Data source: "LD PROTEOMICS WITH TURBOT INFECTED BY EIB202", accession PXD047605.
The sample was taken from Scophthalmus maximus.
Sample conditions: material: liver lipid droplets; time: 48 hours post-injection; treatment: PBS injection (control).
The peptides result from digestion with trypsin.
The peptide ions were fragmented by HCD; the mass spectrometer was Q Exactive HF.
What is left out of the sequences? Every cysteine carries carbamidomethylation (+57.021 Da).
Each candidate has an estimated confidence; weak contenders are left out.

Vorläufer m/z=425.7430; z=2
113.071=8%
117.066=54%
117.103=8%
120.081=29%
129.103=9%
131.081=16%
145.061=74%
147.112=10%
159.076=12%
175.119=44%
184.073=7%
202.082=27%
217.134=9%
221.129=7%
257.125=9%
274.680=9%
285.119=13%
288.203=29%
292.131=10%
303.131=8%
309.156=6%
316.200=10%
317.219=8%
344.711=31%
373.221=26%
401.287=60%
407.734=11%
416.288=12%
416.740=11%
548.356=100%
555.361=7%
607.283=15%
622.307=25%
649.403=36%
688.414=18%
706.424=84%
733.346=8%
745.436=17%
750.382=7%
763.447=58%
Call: SGGTFLLR
Estimated confidence: 99%
Next best: none
Formula: C38H63N11O11
Monoisotopic mass: 849.4709 Da
Cleavages seen: 7 of 7
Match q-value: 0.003
Measured neutral mass: 849.471 Da
Cleavage: one end was not made by the enzyme
Stretches of unproven order: none
Peaks accounted for: a2 = 117.07; imm. F = 120.08; internal GT-CO = 131.08; b2 = 145.06; internal GT = 159.08; y1 = 175.12; b3-H2O = 184.07; b3 = 202.08; y4²⁺ = 274.68; b4-H2O = 285.12; y2 = 288.20; b4 = 303.13; y5-H2O²⁺ = 316.20; y6-H2O²⁺ = 344.71; y7-H2O²⁺ = 373.22; y3 = 401.29; prec-H2O²⁺ = 416.74; y4 = 548.36; y5 = 649.40; y6-H2O = 688.41; y6 = 706.42; y7-H2O = 745.44; y7 = 763.45